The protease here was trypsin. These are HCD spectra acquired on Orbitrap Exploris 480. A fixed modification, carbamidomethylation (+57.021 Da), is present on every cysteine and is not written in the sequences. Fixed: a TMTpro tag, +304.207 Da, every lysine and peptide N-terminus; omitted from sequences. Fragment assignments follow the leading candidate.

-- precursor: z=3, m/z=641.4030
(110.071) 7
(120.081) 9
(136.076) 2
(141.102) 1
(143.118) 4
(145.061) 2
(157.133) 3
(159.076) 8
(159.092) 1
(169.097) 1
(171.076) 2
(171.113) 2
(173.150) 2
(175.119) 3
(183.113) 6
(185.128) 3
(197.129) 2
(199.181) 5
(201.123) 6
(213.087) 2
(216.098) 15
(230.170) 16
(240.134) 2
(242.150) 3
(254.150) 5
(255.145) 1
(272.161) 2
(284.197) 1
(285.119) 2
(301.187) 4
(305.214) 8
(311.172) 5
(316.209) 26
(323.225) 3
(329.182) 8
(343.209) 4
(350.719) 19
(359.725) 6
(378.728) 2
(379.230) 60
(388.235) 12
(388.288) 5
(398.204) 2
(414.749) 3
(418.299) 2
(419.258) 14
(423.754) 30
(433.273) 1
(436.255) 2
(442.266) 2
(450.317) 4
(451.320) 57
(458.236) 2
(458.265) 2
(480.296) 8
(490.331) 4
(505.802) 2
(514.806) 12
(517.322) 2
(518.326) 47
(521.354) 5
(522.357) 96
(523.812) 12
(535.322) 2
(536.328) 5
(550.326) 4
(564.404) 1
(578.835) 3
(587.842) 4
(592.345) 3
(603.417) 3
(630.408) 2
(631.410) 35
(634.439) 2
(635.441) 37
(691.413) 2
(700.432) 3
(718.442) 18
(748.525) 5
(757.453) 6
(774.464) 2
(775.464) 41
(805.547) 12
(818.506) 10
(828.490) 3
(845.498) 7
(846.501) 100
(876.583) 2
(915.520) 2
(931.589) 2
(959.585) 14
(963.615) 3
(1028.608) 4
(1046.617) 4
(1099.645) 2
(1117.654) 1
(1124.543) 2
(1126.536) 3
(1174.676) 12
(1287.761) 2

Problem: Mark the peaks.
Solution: 451.320 = y1 +K, 522.357 = y2 +A, 635.441 = y3 +I, 748.525 = y4 +L, 805.547 = y5 +G, 876.583 = y6 +A, 963.615 = y7 +S, 419.258 = b1 +N, 518.326 = b2 +V, 631.410 = b3 +L, 718.442 = b4 +S, 775.464 = b5 +G, 846.501 = b6 +A, 959.585 = b7 +I, 1046.617 = b8 +S, 1117.654 = b9 +A, 1174.676 = b10 +G, 1287.761 = b11 +L, 700.432 = b4-18, 757.453 = b5-18, 828.490 = b6-18, 1028.608 = b8-18, 1099.645 = b9-18, 490.331 = a2, 603.417 = a3, 818.506 = a6, 931.589 = a7, 143.118 = internal GL-28, 145.061 = internal SG, 157.133 = internal AI-28, 159.076 = internal SA, 171.113 = internal GL, 183.113 = internal LS-18, 185.128 = internal AI, 201.123 = internal LS, 216.098 = internal SGA, 242.150 = internal GAI, 254.150 = internal AIS-18, 272.161 = internal AIS, 284.197 = internal GLI, 329.182 = internal LSGA, 305.214 = cleaved tag

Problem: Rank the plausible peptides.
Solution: NVLSGAISAGLIAK [almost certain, 99%]